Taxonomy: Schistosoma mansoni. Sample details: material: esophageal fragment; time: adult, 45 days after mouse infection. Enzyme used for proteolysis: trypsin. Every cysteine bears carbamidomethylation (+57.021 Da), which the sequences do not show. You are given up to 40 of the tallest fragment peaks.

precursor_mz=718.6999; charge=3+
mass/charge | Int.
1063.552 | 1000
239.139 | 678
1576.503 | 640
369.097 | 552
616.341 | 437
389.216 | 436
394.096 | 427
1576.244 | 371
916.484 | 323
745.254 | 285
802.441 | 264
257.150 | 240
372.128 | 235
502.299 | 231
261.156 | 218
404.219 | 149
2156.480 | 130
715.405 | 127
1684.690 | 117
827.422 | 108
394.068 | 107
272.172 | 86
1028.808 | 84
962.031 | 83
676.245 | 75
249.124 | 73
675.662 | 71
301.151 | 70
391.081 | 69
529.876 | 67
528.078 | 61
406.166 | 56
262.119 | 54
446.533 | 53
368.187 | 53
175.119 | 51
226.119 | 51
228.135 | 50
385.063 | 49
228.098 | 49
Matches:
- [Acetyl]-TLFTSGTQNVFNSVNIGANK (secure, 99%)
Modifications: acetylation on the N-terminus; Backbone bonds with an ion: 10 of 19; Source protein: mRNA export protein rae1-related (G4VQN0); Residues: 2-21; Taxon: Schistosoma mansoni; Residues whose order the peaks leave open: T1-L2, T4-V10, G17-A18, N19-K20
Ion assignments: 228.135 (int. NI); 239.139 (b2-H2O+); 249.124 (int. FT); 257.150 (b2+); 261.156 (y2+); 262.119 (int. FN); 301.151 (int. NSV); 389.216 (y4+); 404.219 (b3+); 502.299 (y5+); 616.341 (y6+); 715.405 (y7+); 802.441 (y8+); 916.484 (y9+); 1063.552 (y10+)